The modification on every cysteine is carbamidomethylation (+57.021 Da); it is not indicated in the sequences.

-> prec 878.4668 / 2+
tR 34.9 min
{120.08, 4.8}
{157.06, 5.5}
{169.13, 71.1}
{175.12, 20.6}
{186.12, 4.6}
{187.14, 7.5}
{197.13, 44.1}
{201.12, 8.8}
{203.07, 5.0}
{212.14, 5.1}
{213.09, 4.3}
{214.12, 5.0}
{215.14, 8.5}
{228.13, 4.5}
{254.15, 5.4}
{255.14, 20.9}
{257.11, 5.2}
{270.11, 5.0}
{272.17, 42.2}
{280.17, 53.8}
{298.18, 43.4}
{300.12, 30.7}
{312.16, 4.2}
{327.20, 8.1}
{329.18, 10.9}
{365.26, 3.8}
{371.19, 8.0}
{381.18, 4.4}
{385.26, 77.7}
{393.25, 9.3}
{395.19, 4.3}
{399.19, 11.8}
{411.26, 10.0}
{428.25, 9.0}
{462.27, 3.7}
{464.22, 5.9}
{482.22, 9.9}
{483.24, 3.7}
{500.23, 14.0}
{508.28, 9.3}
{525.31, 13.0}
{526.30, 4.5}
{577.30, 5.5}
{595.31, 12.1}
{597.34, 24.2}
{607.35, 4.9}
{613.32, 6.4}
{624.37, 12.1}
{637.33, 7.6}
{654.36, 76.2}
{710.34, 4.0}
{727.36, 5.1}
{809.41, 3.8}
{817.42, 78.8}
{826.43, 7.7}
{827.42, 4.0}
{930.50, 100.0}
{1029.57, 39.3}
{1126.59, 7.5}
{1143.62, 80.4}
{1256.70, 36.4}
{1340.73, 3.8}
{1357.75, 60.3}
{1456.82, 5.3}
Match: SDPVTLNVLYGPDLPR
Conf.: 99%
Alternatives: none found
Elemental formula: C79H126N20O25
Precursor error: -0.7 ppm
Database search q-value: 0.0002
Peak assignments: 930.50 y8; 1143.62 y10; 817.42 y7; 385.26 y3; 654.36 y6; 169.13 int(PV-28); 1357.75 y12; 280.17 int(PVT-18); 197.13 int(PV); 298.18 int(PVT); 272.17 y2; 1029.57 y9; 1256.70 y11; 300.12 b3; 597.34 y5; 255.14 y2-17; 175.12 y1; 500.23 b5; 525.31 int(PVTLN); 595.31 b6-18; 624.37 int(PVTLNV); 399.19 b4; 329.18 int(TLN); 411.26 int(PVTL); 482.22 b5-18; 428.25 int(VTLN); 201.12 int(VT); 215.14 int(TL); 327.20 int(LNV); 371.19 a4; 826.43 b8; 637.33 y6-17; 187.14 int(TL-28); 1126.59 y10-17; 613.32 b6; 1456.82 y13; 727.36 b7; 270.11 int(GPD); 214.12 int(NV); 203.07 b2; 186.12 int(NV-28); 228.13 int(LN); 381.18 b4-18; 213.09 int(DP); 710.34 b7-17; 1340.73 y12-17; 809.41 b8-17

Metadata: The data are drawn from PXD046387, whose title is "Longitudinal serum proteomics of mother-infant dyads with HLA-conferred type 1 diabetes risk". Sample source (organism): Homo sapiens. Sample details: material: serum; clinical group: HLA-conferred type 1 diabetes risk; time: time of delivery. Digestion enzyme: trypsin. Instrument = Q Exactive HF; fragmentation = HCD.